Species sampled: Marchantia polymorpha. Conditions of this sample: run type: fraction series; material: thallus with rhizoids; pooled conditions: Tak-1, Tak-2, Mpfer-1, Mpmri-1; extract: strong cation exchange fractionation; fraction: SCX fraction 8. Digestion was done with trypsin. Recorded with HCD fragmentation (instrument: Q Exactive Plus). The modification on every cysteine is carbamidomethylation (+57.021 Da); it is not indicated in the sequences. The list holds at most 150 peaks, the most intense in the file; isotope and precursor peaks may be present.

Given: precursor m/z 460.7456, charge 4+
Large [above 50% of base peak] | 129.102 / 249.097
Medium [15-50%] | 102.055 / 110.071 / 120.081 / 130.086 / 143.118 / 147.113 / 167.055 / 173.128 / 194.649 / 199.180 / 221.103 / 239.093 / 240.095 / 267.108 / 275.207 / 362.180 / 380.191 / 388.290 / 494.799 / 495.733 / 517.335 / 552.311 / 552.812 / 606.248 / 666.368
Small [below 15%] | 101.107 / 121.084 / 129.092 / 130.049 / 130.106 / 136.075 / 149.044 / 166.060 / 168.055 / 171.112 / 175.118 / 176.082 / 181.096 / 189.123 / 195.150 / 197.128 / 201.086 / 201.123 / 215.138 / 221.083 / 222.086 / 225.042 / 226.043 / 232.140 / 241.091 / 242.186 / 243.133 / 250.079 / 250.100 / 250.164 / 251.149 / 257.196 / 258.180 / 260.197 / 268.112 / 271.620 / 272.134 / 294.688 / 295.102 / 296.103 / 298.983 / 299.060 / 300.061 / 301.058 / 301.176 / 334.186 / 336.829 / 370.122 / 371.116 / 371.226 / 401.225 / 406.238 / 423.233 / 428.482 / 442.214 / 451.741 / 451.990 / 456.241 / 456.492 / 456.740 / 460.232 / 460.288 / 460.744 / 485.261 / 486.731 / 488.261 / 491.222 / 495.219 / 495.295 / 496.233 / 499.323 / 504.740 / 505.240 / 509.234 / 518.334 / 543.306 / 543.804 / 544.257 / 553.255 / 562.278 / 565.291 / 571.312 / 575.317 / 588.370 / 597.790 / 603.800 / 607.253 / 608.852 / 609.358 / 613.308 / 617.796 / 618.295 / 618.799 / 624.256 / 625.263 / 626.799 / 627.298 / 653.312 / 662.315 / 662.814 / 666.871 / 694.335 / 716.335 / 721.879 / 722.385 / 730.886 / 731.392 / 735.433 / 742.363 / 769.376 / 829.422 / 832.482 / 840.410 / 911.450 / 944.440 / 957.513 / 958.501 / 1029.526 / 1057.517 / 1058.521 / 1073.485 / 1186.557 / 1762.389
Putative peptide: EHLEDLDRPFAELKK - 0.99
PTMs: none
Formula: C82H130N22O26
Calculated monoisotopic mass: 1838.9527 Da
Bond coverage: 14 of 14
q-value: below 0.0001
Measured neutral mass: 1838.953 Da
Order not shown by the fragments: none
Fragment matches: immonium K at 101.107 | a1 at 102.055 | immonium H at 110.071 | immonium F at 120.081 | immonium F 13C at 121.084 | y1-H2O at 129.102 | y1-NH3 at 130.086 | y1-H2O 13C at 130.106 | y1 at 147.113 | y3^2+ at 194.649 | y3^2+ 13C at 195.150 | int AE at 201.086 | int LE-CO at 215.138 | int LK at 242.186 | int LE at 243.133 | b2-H2O at 249.097 | b2-H2O 13C at 250.100 | y4-H2O^2+ at 250.164 | int HL at 251.149 | y2-H2O at 257.196 | y2-NH3 at 258.180 | b2 at 267.108 | b2 13C at 268.112 | int DR at 272.134 | y2 at 275.207 | y5^2+ at 294.688 | b8^3+ at 336.829 | b3-H2O at 362.180 | int ELK at 371.226 | b3 at 380.191 | y3 at 388.290 | int RPF at 401.225 | y10^3+ at 406.238 | y14^4+ at 428.482 | prec-H2O^4+ at 456.241 | prec-NH3^4+ at 456.492 | prec-NH3^4+ 13C at 456.740 | prec^4+ at 460.744 | b4-H2O at 491.222 | y8^2+ at 494.799 | int HLED at 495.219 | b8-H2O^2+ at 495.733 | b8-H2O^2+ 13C at 496.233 | y4-H2O at 499.323 | b8^2+ at 504.740 | b8^2+ 13C at 505.240 | b4 at 509.234 | y4 at 517.335 | y4 13C at 518.334 | y9-H2O^2+ at 543.306 | y9-H2O^2+ 13C at 543.804 | b9-H2O^2+ at 544.257 | y9^2+ at 552.311 | y9^2+ 13C at 552.812 | b14^3+ at 565.291 | y5 at 588.370 | b5-H2O at 606.248 | b5-H2O 13C at 607.253 | y10^2+ at 608.852 | y10^2+ 13C at 609.358 | b10-H2O^2+ at 617.796 | b10-H2O^2+ 13C at 618.295 | b10-H2O^2+ 13C2 at 618.799 | b5 at 624.256 | b5 13C at 625.263 | b10^2+ at 626.799 | b10^2+ 13C at 627.298 | b11-H2O^2+ at 653.312 | b11^2+ at 662.315 | b11^2+ 13C at 662.814 | y11^2+ at 666.368 | y11^2+ 13C at 666.871 | y12-H2O^2+ at 721.879 | y12-H2O^2+ 13C at 722.385 | y12^2+ at 730.886 | y12^2+ 13C at 731.392 | y6 at 735.433 | y7 at 832.482